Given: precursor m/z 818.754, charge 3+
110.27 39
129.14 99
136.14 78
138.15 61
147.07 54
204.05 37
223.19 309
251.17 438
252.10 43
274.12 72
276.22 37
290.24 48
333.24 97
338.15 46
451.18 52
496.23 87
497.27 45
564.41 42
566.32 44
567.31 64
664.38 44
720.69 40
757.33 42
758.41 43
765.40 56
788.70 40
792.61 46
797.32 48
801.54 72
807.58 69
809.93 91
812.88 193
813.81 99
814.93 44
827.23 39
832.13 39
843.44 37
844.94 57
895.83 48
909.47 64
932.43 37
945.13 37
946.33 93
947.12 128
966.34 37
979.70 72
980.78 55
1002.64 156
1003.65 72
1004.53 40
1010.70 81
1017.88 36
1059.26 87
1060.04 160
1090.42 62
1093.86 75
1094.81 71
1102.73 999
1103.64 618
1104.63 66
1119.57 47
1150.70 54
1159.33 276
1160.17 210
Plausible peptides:
1) HLSLLTTLSNRVCSQYAAYGEK (prob. 0.99)
Modified residues: none; Chemical formula: C107H172N30O34S; Theoretical neutral mass: 2453.2373 Da; Intensity explained: 52%; Backbone bonds with an ion: 14 of 21; From protein: Vitamin D-binding protein (GC, P02774); Observed mass: 2453.240 Da
Interpreted peaks: 129.14 = y1-H2O+ | 136.14 = imm Y | 147.07 = y1+ | 223.19 = a2+ | 251.17 = b2+ | 276.22 = y2+ | 333.24 = y3+ | 338.15 = b3+ | 451.18 = b4+ | 496.23 = y4+ | 564.41 = b5+ | 567.31 = y5+ | 788.70 = y14++ | 801.54 = y7+ | 812.88 = precursor-H2O+++ | 844.94 = y15++ | 946.33 = y17++ | 1002.64 = y18++ | 1059.26 = y19++ | 1102.73 = y20++ | 1119.57 = y10+ | 1159.33 = y21++

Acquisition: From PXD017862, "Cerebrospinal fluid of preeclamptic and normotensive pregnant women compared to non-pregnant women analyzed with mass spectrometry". The sample under study is from Homo sapiens. The sample: material: cerebrospinal fluid. For digestion, trypsin was used. Acquisition: HCD on Orbitrap Fusion Lumos. Low-resolution MS/MS; allow 0.5 m/z on fragment masses.